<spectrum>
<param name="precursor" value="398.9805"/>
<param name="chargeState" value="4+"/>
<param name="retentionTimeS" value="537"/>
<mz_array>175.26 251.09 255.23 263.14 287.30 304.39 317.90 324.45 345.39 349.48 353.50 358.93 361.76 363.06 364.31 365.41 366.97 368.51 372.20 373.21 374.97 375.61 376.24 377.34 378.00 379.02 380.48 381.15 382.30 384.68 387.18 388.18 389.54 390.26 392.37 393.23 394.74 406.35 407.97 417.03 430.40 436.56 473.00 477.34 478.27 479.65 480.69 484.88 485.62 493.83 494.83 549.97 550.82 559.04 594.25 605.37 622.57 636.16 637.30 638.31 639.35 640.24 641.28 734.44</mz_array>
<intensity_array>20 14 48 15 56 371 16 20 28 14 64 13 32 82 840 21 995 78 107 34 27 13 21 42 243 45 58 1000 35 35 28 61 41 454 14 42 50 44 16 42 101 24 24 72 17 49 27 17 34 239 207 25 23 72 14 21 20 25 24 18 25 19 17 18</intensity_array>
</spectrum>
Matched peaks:
175.26	y1
304.39	y2++
406.35	b1
430.40	y4++
477.34	b2
478.27	b2 13C
493.83	b6++
605.37	b3
Peptide: (+304.21)-TAQEHDK(+304.21)R - 0.99
Modified residues: a TMTpro tag on the N-terminus and a TMTpro tag on K7
Matched intensity: 14%
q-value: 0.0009
From protein: Vacuolar protein sorting-associated protein VTA1 homolog (VTA1, Q9NP79)
Observed mass: 1591.893 Da
Stretches of unproven order: H5-D6

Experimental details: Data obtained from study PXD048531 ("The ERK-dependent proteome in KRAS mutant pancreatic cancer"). In terms of species, the sample is from Homo sapiens. Sample details: material: cultured cells; health: pancreatic ductal adenocarcinoma (KRAS mutant); extract: total peptides (global proteome); multiplexed conditions: SCH772984 1 uM vs vehicle (DMSO), 1 h and 24 h; fraction: 16. Peptides were generated by digestion with trypsin. Peptides were fragmented with CID and the spectra were recorded on Orbitrap Fusion Lumos. MS2 resolution: low (0.5 m/z tolerance).